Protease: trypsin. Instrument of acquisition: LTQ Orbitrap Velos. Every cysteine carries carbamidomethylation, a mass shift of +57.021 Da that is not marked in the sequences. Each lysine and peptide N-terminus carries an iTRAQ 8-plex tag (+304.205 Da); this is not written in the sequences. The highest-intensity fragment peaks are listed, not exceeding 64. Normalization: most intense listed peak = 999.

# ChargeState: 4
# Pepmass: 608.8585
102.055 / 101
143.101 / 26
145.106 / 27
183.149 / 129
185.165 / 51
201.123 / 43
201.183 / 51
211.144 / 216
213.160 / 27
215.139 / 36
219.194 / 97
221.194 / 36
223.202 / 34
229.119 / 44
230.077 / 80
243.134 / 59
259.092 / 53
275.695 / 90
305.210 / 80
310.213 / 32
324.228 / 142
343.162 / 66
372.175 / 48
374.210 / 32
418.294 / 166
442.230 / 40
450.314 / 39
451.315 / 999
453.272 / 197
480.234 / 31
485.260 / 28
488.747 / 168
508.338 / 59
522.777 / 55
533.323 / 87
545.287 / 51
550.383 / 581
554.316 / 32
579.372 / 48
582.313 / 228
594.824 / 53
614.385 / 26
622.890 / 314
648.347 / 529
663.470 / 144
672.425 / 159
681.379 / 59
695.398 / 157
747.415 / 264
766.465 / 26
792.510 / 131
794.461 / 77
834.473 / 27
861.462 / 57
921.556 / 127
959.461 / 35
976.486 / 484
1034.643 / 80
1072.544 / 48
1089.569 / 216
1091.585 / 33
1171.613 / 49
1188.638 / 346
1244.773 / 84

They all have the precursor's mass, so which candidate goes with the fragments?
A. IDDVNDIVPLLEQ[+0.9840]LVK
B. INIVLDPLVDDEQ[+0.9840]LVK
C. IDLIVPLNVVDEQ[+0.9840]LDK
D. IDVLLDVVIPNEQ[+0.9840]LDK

(A)
How many b and y ions match? 18 for A, 7 for B, 3 for C and 3 for D.

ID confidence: high, 99%
Marked peaks: 102.055 imm(E) | 183.149 PL-CO internal | 185.165 IV-CO internal | 201.123 DI-CO internal | 211.144 PL internal | 213.160 IV internal | 215.139 LE-CO internal | 229.119 DI internal | 230.077 ND internal | 243.134 LE internal | 259.092 EQ[+0.9840] internal | 275.695 y2++ | 305.210 whole tag | 310.213 IVP internal | 324.228 PLL internal | 343.162 NDI internal | 372.175 LEQ[+0.9840] internal | 418.294 b1 | 442.230 VNDI internal | 451.315 y1 | 453.272 PLLE internal | 485.260 LLEQ[+0.9840] internal | 533.323 b2 | 550.383 y2 | 582.313 PLLEQ[+0.9840] internal | 614.385 y8-NH3++ | 622.890 y8++ | 648.347 b3 | 663.470 y3 | 672.425 y9++ | 695.398 PLLEQ[+0.9840]L internal | 747.415 b4 | 792.510 y4 | 861.462 b5 | 921.556 y5 | 959.461 b6-NH3 | 976.486 b6 | 1034.643 y6 | 1072.544 b7-NH3 | 1089.569 b7 | 1171.613 b8-NH3 | 1188.638 b8 | 1244.773 y8